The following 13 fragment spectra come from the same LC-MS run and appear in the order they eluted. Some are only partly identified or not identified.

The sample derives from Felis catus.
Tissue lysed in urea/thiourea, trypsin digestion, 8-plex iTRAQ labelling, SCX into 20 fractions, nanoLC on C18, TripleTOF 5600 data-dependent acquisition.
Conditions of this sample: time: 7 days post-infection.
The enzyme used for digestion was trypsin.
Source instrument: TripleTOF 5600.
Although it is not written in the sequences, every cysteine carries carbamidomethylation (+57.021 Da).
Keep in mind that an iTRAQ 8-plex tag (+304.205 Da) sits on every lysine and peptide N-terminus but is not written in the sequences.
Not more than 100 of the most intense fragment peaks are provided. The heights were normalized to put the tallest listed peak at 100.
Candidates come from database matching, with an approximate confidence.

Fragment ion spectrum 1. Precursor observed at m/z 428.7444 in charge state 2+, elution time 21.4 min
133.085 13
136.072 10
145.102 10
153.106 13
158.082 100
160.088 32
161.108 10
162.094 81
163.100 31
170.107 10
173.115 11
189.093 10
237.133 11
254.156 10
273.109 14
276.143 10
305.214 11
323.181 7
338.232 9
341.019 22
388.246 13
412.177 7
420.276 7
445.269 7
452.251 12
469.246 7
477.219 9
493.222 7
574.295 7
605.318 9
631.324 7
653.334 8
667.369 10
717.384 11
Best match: unidentified

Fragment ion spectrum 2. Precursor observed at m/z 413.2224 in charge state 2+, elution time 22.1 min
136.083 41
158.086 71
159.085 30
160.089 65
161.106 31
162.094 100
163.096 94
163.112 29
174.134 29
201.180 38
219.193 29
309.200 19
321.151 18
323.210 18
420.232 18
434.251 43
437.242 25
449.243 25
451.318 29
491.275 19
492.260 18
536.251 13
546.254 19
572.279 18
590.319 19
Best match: not identified

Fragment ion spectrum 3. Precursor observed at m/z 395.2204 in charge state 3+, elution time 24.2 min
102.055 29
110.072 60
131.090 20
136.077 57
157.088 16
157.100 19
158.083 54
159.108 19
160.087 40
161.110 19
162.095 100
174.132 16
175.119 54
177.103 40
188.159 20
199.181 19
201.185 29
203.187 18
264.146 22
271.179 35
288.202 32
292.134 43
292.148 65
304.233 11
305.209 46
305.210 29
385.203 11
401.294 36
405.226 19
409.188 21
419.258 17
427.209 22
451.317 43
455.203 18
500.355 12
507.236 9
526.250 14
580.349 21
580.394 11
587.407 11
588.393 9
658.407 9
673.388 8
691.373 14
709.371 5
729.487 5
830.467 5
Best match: unidentified

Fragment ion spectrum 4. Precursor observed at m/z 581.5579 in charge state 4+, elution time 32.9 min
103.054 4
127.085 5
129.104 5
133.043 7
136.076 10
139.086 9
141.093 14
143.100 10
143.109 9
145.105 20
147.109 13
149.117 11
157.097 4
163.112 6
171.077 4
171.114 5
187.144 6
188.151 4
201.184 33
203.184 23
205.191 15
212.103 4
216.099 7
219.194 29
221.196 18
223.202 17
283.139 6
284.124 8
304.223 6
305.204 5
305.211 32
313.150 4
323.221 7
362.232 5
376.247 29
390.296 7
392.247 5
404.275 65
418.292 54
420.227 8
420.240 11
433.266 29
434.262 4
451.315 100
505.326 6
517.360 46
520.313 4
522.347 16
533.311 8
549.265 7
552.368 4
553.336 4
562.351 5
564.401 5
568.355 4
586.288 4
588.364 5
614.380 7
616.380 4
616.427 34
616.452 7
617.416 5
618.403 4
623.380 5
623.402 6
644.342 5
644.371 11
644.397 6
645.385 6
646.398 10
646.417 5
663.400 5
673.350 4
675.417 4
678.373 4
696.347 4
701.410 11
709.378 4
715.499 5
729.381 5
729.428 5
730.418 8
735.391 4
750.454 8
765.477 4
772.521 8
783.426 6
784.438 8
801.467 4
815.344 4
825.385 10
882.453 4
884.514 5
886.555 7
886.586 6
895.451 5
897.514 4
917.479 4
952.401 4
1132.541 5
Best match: no reliable match

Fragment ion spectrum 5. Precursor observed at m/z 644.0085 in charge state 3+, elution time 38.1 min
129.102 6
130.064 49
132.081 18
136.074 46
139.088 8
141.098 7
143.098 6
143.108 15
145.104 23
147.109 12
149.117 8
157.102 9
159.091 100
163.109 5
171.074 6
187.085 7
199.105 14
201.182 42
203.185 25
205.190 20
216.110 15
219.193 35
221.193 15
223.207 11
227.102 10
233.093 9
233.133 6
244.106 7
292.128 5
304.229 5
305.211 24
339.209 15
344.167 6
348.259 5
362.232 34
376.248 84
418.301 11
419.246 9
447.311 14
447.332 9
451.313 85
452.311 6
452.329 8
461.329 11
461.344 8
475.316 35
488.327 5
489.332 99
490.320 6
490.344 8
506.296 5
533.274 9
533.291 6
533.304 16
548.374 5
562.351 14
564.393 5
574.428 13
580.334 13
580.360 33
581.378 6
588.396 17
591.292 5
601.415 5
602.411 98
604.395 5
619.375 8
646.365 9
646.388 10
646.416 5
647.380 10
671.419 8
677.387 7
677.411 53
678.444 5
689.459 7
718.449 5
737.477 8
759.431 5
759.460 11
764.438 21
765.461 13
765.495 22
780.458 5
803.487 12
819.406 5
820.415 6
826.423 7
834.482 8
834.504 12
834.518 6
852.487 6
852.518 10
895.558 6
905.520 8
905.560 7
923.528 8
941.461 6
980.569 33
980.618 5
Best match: no confident match

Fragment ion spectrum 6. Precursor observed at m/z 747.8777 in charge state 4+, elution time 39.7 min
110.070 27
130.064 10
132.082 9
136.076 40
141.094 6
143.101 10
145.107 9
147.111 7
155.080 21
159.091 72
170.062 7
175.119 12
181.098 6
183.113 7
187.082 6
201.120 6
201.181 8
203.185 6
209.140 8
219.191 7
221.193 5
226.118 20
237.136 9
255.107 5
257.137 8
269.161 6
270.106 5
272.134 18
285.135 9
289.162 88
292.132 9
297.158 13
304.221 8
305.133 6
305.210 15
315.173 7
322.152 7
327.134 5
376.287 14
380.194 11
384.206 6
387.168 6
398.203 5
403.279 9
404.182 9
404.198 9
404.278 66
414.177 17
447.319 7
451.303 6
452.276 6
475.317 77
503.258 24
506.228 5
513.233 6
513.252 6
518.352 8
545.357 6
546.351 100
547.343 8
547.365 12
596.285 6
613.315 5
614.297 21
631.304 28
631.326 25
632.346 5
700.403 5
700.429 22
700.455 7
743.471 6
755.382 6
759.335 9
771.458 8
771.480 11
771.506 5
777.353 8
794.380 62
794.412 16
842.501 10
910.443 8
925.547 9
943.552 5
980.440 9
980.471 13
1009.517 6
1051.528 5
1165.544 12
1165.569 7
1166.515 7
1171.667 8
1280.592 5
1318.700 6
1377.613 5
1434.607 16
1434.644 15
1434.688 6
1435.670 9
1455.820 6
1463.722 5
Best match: no confident match

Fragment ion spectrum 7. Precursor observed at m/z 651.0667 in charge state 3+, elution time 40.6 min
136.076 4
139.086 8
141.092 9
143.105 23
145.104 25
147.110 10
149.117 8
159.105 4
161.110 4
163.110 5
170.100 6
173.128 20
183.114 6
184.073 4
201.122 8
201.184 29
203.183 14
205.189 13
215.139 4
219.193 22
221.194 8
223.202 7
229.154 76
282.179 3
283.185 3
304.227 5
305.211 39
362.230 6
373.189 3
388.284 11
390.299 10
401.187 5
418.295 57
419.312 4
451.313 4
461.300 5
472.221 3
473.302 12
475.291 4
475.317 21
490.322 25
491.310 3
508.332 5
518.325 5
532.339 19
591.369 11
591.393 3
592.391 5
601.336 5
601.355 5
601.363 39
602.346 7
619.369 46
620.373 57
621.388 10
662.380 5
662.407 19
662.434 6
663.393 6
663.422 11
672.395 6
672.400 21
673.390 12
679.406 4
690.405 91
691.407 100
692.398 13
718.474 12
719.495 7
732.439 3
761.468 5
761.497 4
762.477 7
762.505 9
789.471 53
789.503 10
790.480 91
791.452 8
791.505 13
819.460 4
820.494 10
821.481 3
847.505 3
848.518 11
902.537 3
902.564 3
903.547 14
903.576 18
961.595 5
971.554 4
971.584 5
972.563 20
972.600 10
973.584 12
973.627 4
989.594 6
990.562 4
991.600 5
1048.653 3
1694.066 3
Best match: IEPFYKGGK
Posterior probability: 35%
Not ruled out: other 65%
Peak labels: 451.313 y1 +K; 508.332 y2 +G; 283.185 y3++ +G; 418.295 b1 +I; 791.452 b4 +EPF; 490.322 y2-H2O; 491.310 y2-NH3; 390.299 a1; 136.076 Imm-Y; 305.211 tag ion

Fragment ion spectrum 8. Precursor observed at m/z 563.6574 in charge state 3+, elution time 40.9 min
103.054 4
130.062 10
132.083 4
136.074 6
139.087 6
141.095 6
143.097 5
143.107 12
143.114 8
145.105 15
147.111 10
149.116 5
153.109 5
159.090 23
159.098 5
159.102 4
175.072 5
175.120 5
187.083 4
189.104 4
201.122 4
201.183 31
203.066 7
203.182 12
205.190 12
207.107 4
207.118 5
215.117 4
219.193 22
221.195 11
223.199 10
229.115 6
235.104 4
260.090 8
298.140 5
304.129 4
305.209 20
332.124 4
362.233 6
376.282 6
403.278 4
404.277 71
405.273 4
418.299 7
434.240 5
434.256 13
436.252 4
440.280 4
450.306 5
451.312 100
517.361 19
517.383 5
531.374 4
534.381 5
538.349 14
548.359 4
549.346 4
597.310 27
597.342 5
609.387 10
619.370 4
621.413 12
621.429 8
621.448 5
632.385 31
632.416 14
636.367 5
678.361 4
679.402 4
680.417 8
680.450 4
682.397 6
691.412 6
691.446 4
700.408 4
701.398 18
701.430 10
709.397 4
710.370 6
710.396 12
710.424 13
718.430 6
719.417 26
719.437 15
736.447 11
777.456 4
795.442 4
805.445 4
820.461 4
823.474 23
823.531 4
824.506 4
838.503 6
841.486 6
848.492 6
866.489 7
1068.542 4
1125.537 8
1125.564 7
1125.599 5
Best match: EYILWAASK
Posterior probability: 95%
Calculated monoisotopic mass: 1687.9759 Da
Peak labels: 451.312 y1 +K; 538.349 y2 +S; 609.387 y3 +A; 680.417 y4 +A; 866.489 y5 +W; 434.256 b1 +E; 597.310 b2 +Y; 710.396 b3 +I; 823.474 b4 +L; 848.492 y5-H2O; 619.370 y8-H2O++; 682.397 a3; 136.074 Imm-Y; 159.090 Imm-W; 305.209 tag ion

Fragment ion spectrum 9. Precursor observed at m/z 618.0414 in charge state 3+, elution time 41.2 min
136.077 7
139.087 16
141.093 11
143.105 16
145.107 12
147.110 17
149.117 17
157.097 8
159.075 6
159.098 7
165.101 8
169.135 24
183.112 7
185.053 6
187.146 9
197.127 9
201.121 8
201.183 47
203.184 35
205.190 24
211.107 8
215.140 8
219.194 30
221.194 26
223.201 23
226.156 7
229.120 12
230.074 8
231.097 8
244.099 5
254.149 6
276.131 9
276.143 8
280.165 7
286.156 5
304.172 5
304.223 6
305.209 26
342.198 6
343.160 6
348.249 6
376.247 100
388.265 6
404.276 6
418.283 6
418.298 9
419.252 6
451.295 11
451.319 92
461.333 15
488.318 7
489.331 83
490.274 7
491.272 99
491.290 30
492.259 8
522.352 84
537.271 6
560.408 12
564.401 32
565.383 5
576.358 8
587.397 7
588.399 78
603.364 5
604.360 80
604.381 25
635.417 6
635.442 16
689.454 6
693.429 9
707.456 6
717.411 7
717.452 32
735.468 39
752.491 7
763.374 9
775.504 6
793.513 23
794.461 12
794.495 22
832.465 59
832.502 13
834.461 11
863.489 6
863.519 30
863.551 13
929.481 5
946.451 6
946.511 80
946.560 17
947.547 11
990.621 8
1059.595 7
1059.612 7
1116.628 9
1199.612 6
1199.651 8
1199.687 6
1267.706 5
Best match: none found

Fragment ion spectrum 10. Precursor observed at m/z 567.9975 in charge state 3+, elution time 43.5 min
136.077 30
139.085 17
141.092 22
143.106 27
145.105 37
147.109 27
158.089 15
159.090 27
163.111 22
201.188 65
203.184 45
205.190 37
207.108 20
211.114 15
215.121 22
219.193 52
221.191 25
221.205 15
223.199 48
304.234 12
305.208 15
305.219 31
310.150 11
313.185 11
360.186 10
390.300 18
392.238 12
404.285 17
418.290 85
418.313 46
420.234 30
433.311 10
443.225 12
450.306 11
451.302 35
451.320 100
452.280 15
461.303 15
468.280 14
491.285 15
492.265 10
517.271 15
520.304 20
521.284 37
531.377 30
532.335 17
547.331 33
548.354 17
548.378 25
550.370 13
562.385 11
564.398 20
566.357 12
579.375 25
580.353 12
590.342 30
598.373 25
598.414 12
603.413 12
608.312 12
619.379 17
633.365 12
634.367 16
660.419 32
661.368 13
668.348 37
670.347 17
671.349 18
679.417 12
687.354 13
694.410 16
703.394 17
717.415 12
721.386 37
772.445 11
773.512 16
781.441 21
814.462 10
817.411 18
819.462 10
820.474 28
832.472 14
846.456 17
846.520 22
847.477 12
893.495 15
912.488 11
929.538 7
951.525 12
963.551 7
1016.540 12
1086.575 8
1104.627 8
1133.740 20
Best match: LIELDESFK
Posterior probability: 80%
Not ruled out: other 20%
Peak labels: 451.320 y1 +K; 814.462 y4 +ESF; 418.290 b1 +L; 531.377 b2 +I; 660.419 b3 +E; 773.512 b4 +L; 1104.627 b7 +DES; 433.311 y1-H2O; 390.300 a1

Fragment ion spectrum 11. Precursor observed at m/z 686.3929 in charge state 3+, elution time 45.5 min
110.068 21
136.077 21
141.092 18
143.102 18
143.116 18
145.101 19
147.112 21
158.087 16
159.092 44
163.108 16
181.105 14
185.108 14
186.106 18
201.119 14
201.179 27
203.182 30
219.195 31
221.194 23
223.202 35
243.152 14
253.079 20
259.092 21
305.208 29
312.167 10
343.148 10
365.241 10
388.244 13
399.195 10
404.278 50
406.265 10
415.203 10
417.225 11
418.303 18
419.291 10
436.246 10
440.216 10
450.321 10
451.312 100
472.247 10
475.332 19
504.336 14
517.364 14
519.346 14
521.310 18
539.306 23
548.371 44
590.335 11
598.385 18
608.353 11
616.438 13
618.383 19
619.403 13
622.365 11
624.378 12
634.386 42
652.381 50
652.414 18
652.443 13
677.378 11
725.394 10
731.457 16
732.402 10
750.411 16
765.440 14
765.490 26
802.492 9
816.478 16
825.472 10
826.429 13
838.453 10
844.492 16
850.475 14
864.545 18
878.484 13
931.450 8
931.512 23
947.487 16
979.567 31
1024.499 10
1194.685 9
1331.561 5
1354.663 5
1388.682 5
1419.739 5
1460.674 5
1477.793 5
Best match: FSLLVDSQLDSPK
Posterior probability: 75%
Not ruled out: other 25%
Peak labels: 451.312 y1 +K; 548.371 y2 +P; 539.306 b2 +FS; 652.381 b3 +L; 765.490 b4 +L; 864.545 b5 +V; 979.567 b6 +D; 1194.685 b8 +SQ; 618.383 y3-NH3; 732.402 y4-H2O; 521.310 b2-H2O; 634.386 b3-H2O

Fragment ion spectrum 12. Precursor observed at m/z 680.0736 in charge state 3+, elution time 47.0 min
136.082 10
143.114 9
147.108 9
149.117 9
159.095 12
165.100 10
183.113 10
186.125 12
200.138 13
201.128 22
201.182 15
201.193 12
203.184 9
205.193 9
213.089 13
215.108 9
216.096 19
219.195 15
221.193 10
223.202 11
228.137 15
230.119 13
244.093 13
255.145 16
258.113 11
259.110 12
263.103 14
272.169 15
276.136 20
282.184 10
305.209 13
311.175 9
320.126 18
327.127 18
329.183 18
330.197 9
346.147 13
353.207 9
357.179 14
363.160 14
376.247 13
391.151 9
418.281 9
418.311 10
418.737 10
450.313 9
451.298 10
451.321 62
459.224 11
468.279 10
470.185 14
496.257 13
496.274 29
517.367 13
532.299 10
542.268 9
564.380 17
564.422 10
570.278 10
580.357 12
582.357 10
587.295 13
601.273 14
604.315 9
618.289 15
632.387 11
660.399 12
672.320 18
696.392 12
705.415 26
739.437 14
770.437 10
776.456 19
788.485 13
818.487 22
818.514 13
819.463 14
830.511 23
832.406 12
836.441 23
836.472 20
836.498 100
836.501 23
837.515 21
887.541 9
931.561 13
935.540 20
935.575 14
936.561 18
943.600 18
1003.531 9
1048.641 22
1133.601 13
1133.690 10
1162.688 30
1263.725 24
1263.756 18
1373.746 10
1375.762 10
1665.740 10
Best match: no reliable match

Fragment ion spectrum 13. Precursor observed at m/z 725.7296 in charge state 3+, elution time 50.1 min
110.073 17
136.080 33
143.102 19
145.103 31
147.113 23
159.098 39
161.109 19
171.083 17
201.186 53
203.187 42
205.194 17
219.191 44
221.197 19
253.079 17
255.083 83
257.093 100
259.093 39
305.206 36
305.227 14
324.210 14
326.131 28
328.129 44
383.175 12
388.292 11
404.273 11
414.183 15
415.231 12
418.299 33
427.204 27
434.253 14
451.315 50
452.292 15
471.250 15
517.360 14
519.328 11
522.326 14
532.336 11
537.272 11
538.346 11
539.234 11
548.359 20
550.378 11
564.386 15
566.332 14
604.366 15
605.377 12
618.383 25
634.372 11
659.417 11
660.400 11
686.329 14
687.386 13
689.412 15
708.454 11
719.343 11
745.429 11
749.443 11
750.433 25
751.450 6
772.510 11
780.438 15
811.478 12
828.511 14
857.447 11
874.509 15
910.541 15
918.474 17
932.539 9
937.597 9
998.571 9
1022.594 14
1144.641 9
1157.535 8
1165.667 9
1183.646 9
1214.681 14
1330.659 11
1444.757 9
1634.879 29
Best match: no confident match